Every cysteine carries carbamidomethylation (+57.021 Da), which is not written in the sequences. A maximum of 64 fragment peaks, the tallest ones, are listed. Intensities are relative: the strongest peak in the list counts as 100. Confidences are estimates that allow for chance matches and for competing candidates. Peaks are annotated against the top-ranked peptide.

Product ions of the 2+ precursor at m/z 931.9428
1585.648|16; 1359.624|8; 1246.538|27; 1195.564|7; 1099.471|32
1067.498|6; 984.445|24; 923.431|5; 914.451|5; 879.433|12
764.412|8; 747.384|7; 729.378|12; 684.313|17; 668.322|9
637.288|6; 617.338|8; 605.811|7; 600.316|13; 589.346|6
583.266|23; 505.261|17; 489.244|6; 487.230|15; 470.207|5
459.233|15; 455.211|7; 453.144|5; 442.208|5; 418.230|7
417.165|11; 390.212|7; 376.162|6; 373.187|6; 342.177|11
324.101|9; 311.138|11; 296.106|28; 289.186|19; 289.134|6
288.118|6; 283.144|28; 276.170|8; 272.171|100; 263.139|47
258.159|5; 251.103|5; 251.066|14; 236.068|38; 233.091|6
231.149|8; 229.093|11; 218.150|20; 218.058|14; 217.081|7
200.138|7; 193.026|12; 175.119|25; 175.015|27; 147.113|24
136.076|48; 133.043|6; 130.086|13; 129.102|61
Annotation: 147.113 -> y1 +K | 218.150 -> y2 +A | 289.186 -> y3 +A | 418.230 -> y4 +E | 505.261 -> y5 +S | 668.322 -> y6 +Y | 984.445 -> y9 +GMQ | 1099.471 -> y10 +N[Deamidated] | 1246.538 -> y11 +F | 1359.624 -> y12 +L | 276.170 -> b2 +KF | 390.212 -> b3 +N | 617.338 -> b5 +NL | 764.412 -> b6 +F | 879.433 -> b7 +N[Deamidated] | 1067.498 -> b9 +GM | 1195.564 -> b10 +Q | 129.102 -> y1-H2O | 130.086 -> y1-NH3 | 200.138 -> y2-H2O | 455.211 -> y8-H2O 2+ | 258.159 -> b2-H2O | 373.187 -> b3-NH3 | 487.230 -> b4-NH3 | 600.316 -> b5-NH3 | 747.384 -> b6-NH3 | 589.346 -> a5 | 923.431 -> precursor-NH3 2+ | 288.118 -> internal-SEA | 342.177 -> internal-NNL | 376.162 -> internal-FNN | 489.244 -> internal-FNNL | 136.076 -> immonium Y
Call: KFNNLFN[Deamidated]GMQYSEAAK
Assignment confidence: confident
Alternative assignments: none found
Chemical formula: C83H123N21O26S

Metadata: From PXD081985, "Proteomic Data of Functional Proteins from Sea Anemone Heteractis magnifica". Sample conditions: organism: Heteractis magnifica; material: tentacle tissue. The enzyme used for digestion was trypsin. Which instrument and fragmentation? Q Exactive and HCD.